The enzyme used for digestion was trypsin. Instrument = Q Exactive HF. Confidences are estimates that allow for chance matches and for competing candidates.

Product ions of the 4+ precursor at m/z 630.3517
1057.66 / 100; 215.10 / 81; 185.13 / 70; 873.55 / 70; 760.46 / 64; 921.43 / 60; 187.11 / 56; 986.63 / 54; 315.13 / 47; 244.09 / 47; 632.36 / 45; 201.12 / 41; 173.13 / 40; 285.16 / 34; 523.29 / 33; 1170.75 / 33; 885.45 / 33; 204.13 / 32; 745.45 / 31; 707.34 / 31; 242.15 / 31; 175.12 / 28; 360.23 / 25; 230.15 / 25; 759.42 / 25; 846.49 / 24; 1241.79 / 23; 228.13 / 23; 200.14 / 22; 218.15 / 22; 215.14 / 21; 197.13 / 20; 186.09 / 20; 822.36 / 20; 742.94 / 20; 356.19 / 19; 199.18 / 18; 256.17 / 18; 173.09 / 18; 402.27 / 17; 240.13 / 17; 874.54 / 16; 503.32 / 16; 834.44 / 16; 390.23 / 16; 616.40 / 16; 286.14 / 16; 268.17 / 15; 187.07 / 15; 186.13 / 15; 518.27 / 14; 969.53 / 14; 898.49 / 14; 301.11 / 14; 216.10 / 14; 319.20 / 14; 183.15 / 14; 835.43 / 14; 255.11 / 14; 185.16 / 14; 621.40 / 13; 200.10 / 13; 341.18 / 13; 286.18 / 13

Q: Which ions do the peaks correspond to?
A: 1057.66 y10, 215.10 b2, 185.13 internal AI, 873.55 y8, 760.46 y7, 921.43 b8, 187.11 a2, 986.63 y9, 315.13 internal NEA, 244.09 internal NE, 632.36 y6, 201.12 y2-NH3, 1170.75 y11, 230.15 internal TK, 1241.79 y12, 228.13 internal IN, 200.14 y2-H2O, 218.15 y2, 742.94 y14++, 256.17 internal AIA, 173.09 internal AT, 503.32 y5, 390.23 y4, 286.14 b3, 268.17 internal LAT-H2O, 187.07 internal DA, 216.10 internal NE-CO, 319.20 y3, 621.40 y12++, 286.18 internal LAT

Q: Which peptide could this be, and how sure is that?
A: {"VDATKQYDINEAIALLKELATAK": "99%"}

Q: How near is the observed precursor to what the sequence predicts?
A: Theoretical m/z 630.3495; mass error +3.4 ppm.